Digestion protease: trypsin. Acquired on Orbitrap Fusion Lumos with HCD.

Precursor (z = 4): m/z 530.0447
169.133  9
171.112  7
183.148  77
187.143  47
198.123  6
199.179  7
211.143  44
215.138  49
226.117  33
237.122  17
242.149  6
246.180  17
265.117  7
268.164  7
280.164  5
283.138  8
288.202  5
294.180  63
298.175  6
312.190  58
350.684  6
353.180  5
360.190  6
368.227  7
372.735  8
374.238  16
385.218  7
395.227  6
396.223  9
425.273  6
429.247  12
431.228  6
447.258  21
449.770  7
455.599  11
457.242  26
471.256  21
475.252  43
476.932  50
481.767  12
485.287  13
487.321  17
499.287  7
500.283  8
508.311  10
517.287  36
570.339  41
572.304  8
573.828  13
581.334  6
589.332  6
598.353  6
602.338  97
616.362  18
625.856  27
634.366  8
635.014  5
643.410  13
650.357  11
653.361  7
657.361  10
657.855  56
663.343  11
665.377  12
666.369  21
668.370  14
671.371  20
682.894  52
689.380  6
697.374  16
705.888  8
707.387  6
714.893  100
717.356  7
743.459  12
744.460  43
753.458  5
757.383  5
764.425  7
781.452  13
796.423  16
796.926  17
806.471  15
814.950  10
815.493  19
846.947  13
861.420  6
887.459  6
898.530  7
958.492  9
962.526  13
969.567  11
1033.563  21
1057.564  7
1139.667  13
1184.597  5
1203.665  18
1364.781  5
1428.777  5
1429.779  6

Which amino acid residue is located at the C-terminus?
The residue is lysine (K).

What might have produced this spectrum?
LTPITYPQGLAM[+15.9949]AKEIGAVK [99%]

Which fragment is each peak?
{"internal GL": 171.112, "internal PI-CO": 183.148, "a2": 187.143, "internal PQ-CO": 198.123, "internal PI": 211.143, "b2": 215.138, "internal PQ": 226.117, "internal TY-CO": 237.122, "internal GLA": 242.149, "y2": 246.180, "internal TY": 265.117, "internal PQG": 283.138, "b3-H2O": 294.180, "b3": 312.190, "y7++": 372.735, "y4": 374.238, "internal PQGL": 396.223, "b4": 425.273, "y9-CH4SO++": 449.770, "internal PITY": 475.252, "y14+++": 476.932, "y9++": 481.767, "y10-CH4SO++": 485.287, "y5": 487.321, "b5-H2O": 508.311, "y10++": 517.287, "y12-CH4SO++": 570.339, "internal PITYP": 572.304, "y11++": 573.828, "y6-H2O": 598.353, "y12++": 602.338, "y6": 616.362, "y13-CH4SO++": 634.366, "y18+++": 635.014, "y13-H2O++": 657.361, "y13-NH3++": 657.855, "y13++": 666.369, "b6-H2O": 671.371, "y14-CH4SO++": 682.894, "b6": 689.380, "y14-H2O++": 705.888, "y14++": 714.893, "y7": 744.460, "y15-CH4SO++": 764.425, "y15++": 796.423, "y15++ M+1": 796.926, "y16-CH4SO++": 814.950, "y8": 815.493, "y16++": 846.947, "y9-CH4SO": 898.530, "y9": 962.526, "y10-CH4SO": 969.567, "y10": 1033.563, "y12-CH4SO": 1139.667, "y12": 1203.665, "y14-CH4SO": 1364.781, "y14": 1428.777, "y14 M+1": 1429.779}

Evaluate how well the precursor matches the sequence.
Compared with the calculated m/z (530.0473), the error amounts to -5.0 ppm.

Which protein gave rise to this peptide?
Ras-related C3 botulinum toxin substrate 1 (Rac1, P63001), residues 134 to 153.